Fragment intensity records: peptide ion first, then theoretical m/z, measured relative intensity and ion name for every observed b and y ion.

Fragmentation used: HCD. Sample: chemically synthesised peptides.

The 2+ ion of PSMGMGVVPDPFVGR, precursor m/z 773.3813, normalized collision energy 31
x 175.119 height 30 label y1
x 185.092 height 100 label b2
x 232.140 height 40 label y2
x 316.133 height 40 label b3
x 373.154 height 110 label b4
x 504.194 height 60 label b5
x 561.216 height 50 label b6
x 575.330 height 999 label y5
x 660.284 height 150 label b7
x 690.357 height 20 label y6
x 759.353 height 110 label b8
x 787.410 height 500 label y7
x 886.478 height 310 label y8
x 971.432 height 30 label b10
x 985.547 height 80 label y9
x 1042.568 height 300 label y10
x 1173.609 height 70 label y11
x 1230.630 height 160 label y12
x 1361.670 height 70 label y13
x 1448.703 height 50 label y14

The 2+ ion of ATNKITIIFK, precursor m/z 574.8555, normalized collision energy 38
x 147.113 height 999 label y1
x 173.092 height 170 label b2
x 294.181 height 929 label y2
x 407.265 height 260 label y3
x 415.230 height 130 label b4
x 520.349 height 100 label y4
x 528.314 height 260 label b5
x 621.397 height 310 label y5
x 629.362 height 200 label b6
x 734.481 height 300 label y6
x 742.446 height 200 label b7
x 855.530 height 60 label b8
x 862.576 height 110 label y7
x 976.619 height 60 label y8

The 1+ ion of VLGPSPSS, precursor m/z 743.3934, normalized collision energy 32
x 193.082 height 30 label y2
x 213.160 height 50 label b2
x 270.181 height 50 label b3
x 290.135 height 999 label y3
x 367.234 height 10 label b4
x 377.167 height 100 label y4
x 454.266 height 70 label b5
x 474.219 height 190 label y5
x 531.241 height 410 label y6
x 551.319 height 20 label b6
x 638.351 height 30 label b7
x 644.325 height 100 label y7

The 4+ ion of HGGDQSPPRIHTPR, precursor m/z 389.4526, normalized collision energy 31
x 175.119 height 100 label y1
x 195.088 height 120 label b2
x 248.101 height 20 label b5^2
x 252.109 height 60 label b3
x 272.172 height 130 label y2
x 325.195 height 70 label y8^3
x 367.136 height 310 label b4
x 373.219 height 60 label y3
x 438.762 height 679 label y7^2
x 466.720 height 50 label b9^2
x 487.288 height 999 label y8^2
x 495.195 height 300 label b5
x 510.278 height 30 label y4
x 530.804 height 260 label y9^2
x 582.227 height 60 label b6
x 623.362 height 50 label y5

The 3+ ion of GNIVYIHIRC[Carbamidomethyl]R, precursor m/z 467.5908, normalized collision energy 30
x 172.072 height 210 label b2
x 175.119 height 30 label y1
x 285.156 height 60 label b3
x 335.150 height 10 label y2
x 371.200 height 70 label y5^2
x 427.743 height 120 label y6^2
x 509.274 height 999 label y7^2
x 558.808 height 969 label y8^2
x 604.335 height 10 label y4
x 615.350 height 300 label y9^2
x 741.394 height 10 label y5

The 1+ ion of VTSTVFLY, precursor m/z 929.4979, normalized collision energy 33
x 182.081 height 53 label y1
x 201.123 height 999 label b2
x 288.155 height 315 label b3
x 295.165 height 289 label y2
x 389.203 height 815 label b4
x 488.271 height 447 label b5
x 635.340 height 184 label b6
x 748.424 height 53 label b7

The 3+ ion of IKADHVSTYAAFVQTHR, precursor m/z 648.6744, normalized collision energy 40
x 175.119 height 999 label y1
x 207.116 height 73 label y3^2
x 242.186 height 54 label b2
x 312.178 height 345 label y2
x 313.223 height 36 label b3
x 320.680 height 54 label y5^2
x 332.692 height 36 label b6^2
x 376.208 height 36 label b7^2
x 394.214 height 73 label y6^2
x 413.226 height 418 label y3
x 426.732 height 73 label b8^2
x 428.250 height 36 label b4
x 508.264 height 54 label b9^2
x 541.284 height 890 label y4
x 543.783 height 91 label b10^2
x 565.309 height 236 label b5
x 640.353 height 836 label y5
x 664.378 height 145 label b6
x 751.410 height 36 label b7
x 787.421 height 618 label y6
x 852.457 height 218 label b8
x 858.458 height 527 label y7
x 885.452 height 18 label b16^2
x 929.495 height 291 label y8
x 1015.521 height 54 label b9
x 1086.558 height 91 label b10
x 1092.558 height 91 label y9
x 1157.595 height 91 label b11
x 1193.606 height 54 label y10
x 1280.638 height 145 label y11
x 1304.663 height 18 label b12
x 1379.707 height 36 label y12

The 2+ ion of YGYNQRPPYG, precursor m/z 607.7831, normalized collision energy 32
x 221.092 height 280 label b2
x 239.103 height 30 label y2
x 336.155 height 110 label y3
x 384.155 height 80 label b3
x 391.683 height 40 label b6^2
x 416.209 height 30 label y7^2
x 433.208 height 619 label y4
x 440.209 height 110 label b7^2
x 488.735 height 60 label b8^2
x 497.741 height 30 label y8^2
x 498.198 height 50 label b4
x 570.267 height 30 label b9^2
x 589.309 height 460 label y5
x 626.257 height 30 label b5
x 717.368 height 470 label y6
x 782.358 height 230 label b6
x 831.411 height 999 label y7
x 879.411 height 20 label b7
x 976.464 height 20 label b8
x 994.474 height 340 label y8
x 1051.496 height 709 label y9